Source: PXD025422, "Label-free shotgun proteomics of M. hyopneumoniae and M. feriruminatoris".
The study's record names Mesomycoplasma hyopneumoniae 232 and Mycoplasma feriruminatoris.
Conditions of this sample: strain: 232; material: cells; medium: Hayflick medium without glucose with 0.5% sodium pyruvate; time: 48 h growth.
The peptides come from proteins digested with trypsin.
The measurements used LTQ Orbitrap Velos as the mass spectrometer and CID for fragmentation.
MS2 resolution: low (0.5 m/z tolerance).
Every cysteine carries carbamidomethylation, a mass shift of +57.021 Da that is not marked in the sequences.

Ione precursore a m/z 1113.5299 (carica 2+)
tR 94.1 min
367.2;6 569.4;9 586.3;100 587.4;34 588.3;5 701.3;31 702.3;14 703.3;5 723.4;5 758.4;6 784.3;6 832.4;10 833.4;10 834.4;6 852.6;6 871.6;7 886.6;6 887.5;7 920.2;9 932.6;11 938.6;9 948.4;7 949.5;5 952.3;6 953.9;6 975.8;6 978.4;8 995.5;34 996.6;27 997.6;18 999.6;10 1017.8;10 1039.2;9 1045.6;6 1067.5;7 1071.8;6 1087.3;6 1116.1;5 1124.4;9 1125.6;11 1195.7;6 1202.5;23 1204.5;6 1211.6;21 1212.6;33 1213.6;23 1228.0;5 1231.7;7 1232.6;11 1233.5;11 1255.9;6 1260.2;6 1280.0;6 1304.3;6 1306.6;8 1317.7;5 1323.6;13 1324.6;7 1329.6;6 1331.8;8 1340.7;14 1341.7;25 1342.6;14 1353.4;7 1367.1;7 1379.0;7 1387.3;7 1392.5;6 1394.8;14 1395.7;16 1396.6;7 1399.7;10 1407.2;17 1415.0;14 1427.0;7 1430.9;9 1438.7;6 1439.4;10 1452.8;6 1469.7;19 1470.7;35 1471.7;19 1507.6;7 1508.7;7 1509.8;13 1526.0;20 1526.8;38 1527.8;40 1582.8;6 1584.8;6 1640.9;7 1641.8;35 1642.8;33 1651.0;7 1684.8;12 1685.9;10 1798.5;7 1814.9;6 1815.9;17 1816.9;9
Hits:
1. LNAIMTLEESEYMDPNSLR, firm
Modified residues: none
Elemental formula: C94H152N24O34S2
Calculated mass: 2225.0344 Da
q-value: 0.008
Species: Mesomycoplasma hyopneumoniae
Order taken from the database: L1-I4, M5-T6, P15-R19
Peaks accounted for: 569.4 is y5-NH3, 586.3 is y5, 587.4 is y5 M+1, 701.3 is y6, 702.3 is y6 M+1, 832.4 is y7, 886.6 is b8, 978.4 is y8-NH3, 995.5 is y8, 996.6 is y8 M+1, 1124.4 is y9, 1211.6 is y10, 1231.7 is b11, 1323.6 is y11-NH3, 1324.6 is y11-NH3 M+1, 1340.7 is y11, 1394.8 is b12, 1452.8 is y12-NH3, 1469.7 is y12, 1507.6 is b13-H2O, 1508.7 is b13-NH3, 1582.8 is y13, 1640.9 is b14, 1814.9 is y15